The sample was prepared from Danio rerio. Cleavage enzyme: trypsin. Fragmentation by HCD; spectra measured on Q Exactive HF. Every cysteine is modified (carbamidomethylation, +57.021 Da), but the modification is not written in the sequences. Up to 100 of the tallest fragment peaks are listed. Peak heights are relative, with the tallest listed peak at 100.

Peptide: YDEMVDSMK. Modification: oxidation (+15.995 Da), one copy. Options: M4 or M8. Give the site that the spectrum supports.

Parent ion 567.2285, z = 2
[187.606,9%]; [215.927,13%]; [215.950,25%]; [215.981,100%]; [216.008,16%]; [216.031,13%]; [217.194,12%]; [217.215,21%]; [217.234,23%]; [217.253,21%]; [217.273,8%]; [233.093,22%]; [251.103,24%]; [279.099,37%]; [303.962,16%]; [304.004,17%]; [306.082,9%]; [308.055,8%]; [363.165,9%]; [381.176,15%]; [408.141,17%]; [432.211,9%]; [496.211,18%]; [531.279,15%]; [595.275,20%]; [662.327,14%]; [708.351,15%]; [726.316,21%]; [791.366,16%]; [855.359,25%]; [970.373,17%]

Answer: M8 (YDEMVDSM[Oxidation]K). Placement on M8 fits y3 at 381.176, y4 at 496.211 and y5 at 595.275; placement on M4 does not.

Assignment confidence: 0.99
Fragment annotation: 251.10: a2; 279.10: b2; 363.17: y3-H2O; 381.18: y3; 408.14: b3; 432.21: y4-CH4SO; 496.21: y4; 531.28: y5-CH4SO; 595.28: y5; 726.32: y6; 791.37: y7-CH4SO; 855.36: y7; 970.37: y8